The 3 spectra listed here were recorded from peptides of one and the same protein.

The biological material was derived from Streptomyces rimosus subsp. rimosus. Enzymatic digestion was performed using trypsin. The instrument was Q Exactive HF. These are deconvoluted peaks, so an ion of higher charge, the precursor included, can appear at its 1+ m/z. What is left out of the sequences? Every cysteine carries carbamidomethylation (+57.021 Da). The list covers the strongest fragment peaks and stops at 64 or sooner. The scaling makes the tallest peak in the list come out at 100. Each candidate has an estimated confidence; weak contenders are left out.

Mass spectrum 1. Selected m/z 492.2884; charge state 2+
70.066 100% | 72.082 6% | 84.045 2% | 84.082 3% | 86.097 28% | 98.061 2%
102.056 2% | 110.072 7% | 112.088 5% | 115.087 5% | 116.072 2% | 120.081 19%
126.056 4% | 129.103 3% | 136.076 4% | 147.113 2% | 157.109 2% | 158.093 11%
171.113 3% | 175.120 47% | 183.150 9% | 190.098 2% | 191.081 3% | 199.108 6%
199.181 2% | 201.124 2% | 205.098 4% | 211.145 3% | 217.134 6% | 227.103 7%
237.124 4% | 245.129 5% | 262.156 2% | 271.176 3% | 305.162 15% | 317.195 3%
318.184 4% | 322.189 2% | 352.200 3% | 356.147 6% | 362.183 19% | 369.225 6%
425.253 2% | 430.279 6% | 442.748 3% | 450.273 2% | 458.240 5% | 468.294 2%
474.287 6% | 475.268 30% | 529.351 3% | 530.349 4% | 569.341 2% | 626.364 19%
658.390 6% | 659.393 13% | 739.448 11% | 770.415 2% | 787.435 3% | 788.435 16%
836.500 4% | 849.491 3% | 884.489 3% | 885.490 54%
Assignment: FPIGTVPPR - confident
Annotated peaks:
70.07  P immonium
72.08  V immonium
86.10  L/I immonium
112.09  R-NH3 immonium
120.08  F immonium
157.11  y1-H2O
158.09  y1-NH3
171.11  internal IG
175.12  y1
183.15  internal PI-CO
201.12  internal TV
211.15  internal PI
217.13  a2
245.13  b2
352.20  y3-NH3
369.23  y3
468.29  y4
569.34  y5
626.36  y6
739.45  y7
836.50  y8

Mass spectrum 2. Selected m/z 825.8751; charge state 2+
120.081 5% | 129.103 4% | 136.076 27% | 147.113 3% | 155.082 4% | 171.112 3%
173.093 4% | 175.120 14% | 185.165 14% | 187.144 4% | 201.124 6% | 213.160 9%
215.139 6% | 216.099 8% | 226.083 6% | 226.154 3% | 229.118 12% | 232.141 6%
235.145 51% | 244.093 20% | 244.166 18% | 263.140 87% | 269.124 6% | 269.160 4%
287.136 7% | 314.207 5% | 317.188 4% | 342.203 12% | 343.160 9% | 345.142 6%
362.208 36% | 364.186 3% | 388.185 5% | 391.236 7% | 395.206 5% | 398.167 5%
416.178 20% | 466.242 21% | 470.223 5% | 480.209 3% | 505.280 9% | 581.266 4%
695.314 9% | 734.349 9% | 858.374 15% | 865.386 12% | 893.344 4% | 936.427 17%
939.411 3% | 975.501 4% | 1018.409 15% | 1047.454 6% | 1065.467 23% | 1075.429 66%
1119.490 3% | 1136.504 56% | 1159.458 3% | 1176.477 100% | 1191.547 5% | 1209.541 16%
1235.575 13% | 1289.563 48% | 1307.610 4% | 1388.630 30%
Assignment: ATNEVAEAMNDNFPK - confident
Annotated peaks:
120.08  F immonium
129.10  y1-H2O
147.11  y1
155.08  b2-H2O
173.09  b2
226.15  y2-H2O
244.17  y2
269.12  b3-H2O
287.14  b3
343.16  internal NEV
345.14  internal TNE
388.19  a4
391.24  y3
398.17  b4-H2O
416.18  b4
505.28  y4
734.35  y6
865.39  y7
936.43  y8
1047.45  y9-H2O
1065.47  y9
1119.49  y10-NH3
1136.50  y10
1235.58  y11

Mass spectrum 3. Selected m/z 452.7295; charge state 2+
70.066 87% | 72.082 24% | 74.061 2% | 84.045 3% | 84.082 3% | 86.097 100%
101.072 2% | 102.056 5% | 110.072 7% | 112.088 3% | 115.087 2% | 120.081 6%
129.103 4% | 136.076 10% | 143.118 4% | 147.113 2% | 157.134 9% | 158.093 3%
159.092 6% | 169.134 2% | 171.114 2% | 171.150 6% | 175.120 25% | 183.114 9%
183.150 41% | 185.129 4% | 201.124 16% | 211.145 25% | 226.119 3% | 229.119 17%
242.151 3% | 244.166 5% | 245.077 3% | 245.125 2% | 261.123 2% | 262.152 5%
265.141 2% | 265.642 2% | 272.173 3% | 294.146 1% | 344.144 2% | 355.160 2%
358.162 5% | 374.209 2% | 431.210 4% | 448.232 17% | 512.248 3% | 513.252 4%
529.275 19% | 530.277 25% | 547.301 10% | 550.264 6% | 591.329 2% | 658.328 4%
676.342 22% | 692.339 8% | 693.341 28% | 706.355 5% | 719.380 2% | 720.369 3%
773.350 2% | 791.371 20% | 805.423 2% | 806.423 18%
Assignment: LDEVWSR - confident
Annotated peaks:
72.08  V immonium
84.05  E-H2O immonium
86.10  L/I immonium
102.06  E immonium
112.09  R-NH3 immonium
158.09  y1-NH3
159.09  W immonium
175.12  y1
201.12  a2
229.12  b2
245.08  internal DE
245.13  y2-NH3
262.15  y2
265.64  y4-NH3++
344.14  internal DEV
358.16  b3
448.23  y3
530.28  y4-NH3
547.30  y4
658.33  y5-H2O
676.34  y5
791.37  y6

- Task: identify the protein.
  DNA-directed RNA polymerase subunit beta' (rpoC, A0ABY3Z3N9).

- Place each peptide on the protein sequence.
  LDEVWSR (219-225), FPIGTVPPR (629-637), ATNEVAEAMNDNFPK (776-790).

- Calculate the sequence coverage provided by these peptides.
  The peptides cover 31 of the 1299 residues, i.e. 2%.